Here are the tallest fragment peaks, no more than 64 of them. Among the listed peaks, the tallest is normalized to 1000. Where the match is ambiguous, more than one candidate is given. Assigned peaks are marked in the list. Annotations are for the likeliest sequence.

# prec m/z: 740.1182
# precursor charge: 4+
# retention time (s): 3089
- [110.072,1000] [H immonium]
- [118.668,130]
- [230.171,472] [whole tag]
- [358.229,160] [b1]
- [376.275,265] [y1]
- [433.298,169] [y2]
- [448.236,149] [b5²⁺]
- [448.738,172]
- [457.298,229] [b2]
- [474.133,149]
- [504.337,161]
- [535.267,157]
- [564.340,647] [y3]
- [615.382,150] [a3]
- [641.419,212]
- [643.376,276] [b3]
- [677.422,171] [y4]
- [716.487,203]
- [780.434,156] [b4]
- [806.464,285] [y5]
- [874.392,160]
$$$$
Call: [+229.1629]-QVWHDANADYNAADTHLEIMGK[+229.1629]
Assignment confidence: high
Competing matches: none close
Chemical formula: C124[13C]8H199N33[15N]2O40S
Calculated monoisotopic mass: 2956.4543 Da
Mass error: -3.6 ppm
Share of listed intensity explained: 75%
Backbone bonds with an ion: 10 of 21
Protein: Guanidinoacetate N-methyltransferase (gamt, Q71N41)
Location: 16-37
Taxon: Danio rerio
Observed mass: 2956.444 Da
Order not fixed by the main ion series: A6-L17

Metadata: Material from Danio rerio was analysed. Experimental condition: material: liver; time: 21 days exposure. Digestion protease: trypsin. For these measurements the instrument was Q Exactive.